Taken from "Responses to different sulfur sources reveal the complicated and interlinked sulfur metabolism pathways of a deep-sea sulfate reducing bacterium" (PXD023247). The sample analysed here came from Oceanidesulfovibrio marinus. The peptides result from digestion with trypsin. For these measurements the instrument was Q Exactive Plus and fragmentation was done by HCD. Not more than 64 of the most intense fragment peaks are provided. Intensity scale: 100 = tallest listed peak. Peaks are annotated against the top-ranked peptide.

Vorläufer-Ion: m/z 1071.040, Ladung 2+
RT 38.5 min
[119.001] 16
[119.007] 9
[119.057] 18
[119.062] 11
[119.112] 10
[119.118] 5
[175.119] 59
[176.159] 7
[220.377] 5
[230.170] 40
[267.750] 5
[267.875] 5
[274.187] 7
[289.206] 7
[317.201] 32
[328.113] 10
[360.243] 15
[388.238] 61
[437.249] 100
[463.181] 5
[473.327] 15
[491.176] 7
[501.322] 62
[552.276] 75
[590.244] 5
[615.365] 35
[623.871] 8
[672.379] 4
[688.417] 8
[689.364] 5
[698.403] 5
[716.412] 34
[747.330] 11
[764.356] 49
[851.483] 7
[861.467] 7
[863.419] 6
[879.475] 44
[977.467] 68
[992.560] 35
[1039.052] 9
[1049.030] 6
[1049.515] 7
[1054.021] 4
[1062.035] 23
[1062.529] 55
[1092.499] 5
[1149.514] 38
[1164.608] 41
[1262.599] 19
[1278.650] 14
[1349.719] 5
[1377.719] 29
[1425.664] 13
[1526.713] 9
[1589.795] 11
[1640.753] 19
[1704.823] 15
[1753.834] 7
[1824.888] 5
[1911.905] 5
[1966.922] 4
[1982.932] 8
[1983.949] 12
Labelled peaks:
175.119: y1
274.187: y2
437.249: y3
552.276: y4
764.356: y6
863.419: y7
977.467: y8
1092.499: y9
1149.514: y10
1262.599: y11
1425.664: y12
1526.713: y13
1640.753: y14
1753.834: y15
1824.888: y16
317.201: b1
388.238: b2
501.322: b3
615.365: b4
716.412: b5
879.475: b6
992.560: b7
1164.608: b9
1278.650: b10
1377.719: b11
1589.795: b13
1704.823: b14
747.330: y6-17
698.403: b5-18
861.467: b6-18
289.206: a1
360.243: a2
473.327: a3
688.417: a5
851.483: a6
1349.719: a11
1062.035: p-18^2
1062.529: p-17^2
328.113: PDD internal
491.176: PDDY internal
590.244: PDDYV internal
230.170: whole tag
Assignment: [+229.1629]-SAINTYIGDNVPDDYVR (0.99)
Mods: a TMT 6/10/11-plex tag on the N-terminus
Share of listed intensity explained: 87%
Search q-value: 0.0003
Taxon: Oceanidesulfovibrio marinus
Neutral mass: 2140.065 Da
Order not fixed by the main ion series: P12-D13